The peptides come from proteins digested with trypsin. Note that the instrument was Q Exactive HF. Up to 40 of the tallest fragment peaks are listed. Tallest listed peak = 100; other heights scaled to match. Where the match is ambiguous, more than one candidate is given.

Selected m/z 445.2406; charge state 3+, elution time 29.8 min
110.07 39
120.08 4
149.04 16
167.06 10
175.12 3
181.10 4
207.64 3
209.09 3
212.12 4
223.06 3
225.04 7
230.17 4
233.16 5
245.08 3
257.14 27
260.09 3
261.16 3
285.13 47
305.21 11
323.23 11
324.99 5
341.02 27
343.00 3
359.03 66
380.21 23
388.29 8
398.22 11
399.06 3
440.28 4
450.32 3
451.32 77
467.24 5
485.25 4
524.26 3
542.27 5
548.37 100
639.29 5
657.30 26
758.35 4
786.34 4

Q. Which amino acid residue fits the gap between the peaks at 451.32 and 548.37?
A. The separation is 97.05, consistent with proline (P) at residue mass 97.05.

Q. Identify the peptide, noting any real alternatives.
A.
1. HFISGDEPK(tmtpro), very high, 99%

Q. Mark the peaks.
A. 451.32 y1, 548.37 y2, 285.13 b2, 398.22 b3, 485.25 b4, 542.27 b5, 657.30 b6, 786.34 b7, 380.21 b3-H2O, 467.24 b4-H2O, 524.26 b5-H2O, 639.29 b6-H2O, 257.14 a2, 758.35 a7, 233.16 internal FI-CO, 245.08 internal DE, 260.09 internal SGD, 261.16 internal FI, 110.07 immonium H, 120.08 immonium F, 305.21 tag ion

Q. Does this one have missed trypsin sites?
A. Missed cleavages: none.

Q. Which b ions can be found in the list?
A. b2, b3, b4, b5, b6 and b7.

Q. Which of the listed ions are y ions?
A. y1 and y2.